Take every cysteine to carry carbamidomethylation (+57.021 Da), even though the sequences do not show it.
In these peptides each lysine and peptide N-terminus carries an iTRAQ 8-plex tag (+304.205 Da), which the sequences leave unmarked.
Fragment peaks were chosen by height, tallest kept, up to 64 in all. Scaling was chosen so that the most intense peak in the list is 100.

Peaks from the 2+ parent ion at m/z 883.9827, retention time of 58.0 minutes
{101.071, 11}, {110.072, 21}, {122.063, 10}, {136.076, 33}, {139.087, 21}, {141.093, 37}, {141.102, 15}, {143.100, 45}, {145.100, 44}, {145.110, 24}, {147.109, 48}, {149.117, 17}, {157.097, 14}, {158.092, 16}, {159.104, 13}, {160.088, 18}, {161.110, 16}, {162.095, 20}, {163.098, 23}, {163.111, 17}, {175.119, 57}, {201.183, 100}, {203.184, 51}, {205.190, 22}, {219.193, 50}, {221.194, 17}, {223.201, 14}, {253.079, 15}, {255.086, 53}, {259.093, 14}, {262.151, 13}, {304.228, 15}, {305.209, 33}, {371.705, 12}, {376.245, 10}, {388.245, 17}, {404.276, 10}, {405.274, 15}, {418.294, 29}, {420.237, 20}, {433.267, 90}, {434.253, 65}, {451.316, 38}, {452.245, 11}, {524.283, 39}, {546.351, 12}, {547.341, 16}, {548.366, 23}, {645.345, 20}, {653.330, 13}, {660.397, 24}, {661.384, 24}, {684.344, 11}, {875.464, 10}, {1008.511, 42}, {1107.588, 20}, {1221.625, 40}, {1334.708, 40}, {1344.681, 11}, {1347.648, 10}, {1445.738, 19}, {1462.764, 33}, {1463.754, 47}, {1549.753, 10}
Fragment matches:
- 175.12: y(1)
- 262.15: y(2)
- 524.28: y(4)
- 653.33: y(5)
- 1008.51: y(9)
- 1107.59: y(10)
- 1221.63: y(11)
- 1334.71: y(12)
- 433.27: b(1)
- 546.35: b(2)
- 660.40: b(3)
- 158.09: y(1)-NH3
- 405.27: a(1)
- 101.07: immonium Q
- 136.08: immonium Y
Assignment: QINVGNALEYVSR
Certainty: very strong, 99%
Monoisotopic mass: 1765.9630 Da; Explained intensity: 27%; Cleavages seen: 8 of 12; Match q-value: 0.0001; Taxon: Homo sapiens; Precursor neutral mass: 1765.951 Da; Order not shown by the fragments: G5-L8, Y10-V11

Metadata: Derived from Homo sapiens. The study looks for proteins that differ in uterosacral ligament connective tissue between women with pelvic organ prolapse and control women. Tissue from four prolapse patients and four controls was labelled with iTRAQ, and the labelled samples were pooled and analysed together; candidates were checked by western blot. Sample conditions: material: uterosacral ligament connective tissue. Cleaved with trypsin. Instrument for these spectra: Q Exactive.